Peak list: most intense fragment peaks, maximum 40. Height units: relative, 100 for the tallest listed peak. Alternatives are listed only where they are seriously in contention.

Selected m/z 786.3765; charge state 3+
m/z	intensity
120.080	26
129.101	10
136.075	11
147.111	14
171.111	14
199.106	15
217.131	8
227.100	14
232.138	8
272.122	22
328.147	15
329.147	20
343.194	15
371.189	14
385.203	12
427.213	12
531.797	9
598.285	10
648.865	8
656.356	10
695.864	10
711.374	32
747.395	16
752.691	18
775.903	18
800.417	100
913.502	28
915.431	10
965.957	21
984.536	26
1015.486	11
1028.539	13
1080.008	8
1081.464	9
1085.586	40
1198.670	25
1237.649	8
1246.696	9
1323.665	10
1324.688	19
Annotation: 147.11 y1 +K, 747.40 y6, 915.43 y16++, 965.96 y17++ +T, 1015.49 y18++ +V, 1080.01 y19++ +E, 752.69 y20+++ +P, 199.11 b2 +TP, 328.15 b3 +E, 427.21 b4 +V, 129.10 y1-H2O, 171.11 a2, 120.08 immonium F
Sequence: TPEVTCVVVDVSHEDPEVQFK 0.90
Error: -7.6 ppm; Matched intensity: 27%; Cleavages seen: 7 of 20; Protein match: Immunoglobulin heavy constant gamma 3 (IGHG3, P01860)

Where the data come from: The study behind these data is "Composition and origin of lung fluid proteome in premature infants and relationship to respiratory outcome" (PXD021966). The sample was obtained from Homo sapiens. Experimental condition: material: tracheal aspirate; clinical group: intubated premature infant with lung injury. The protease used was trypsin. Run on Q Exactive, fragmented with HCD.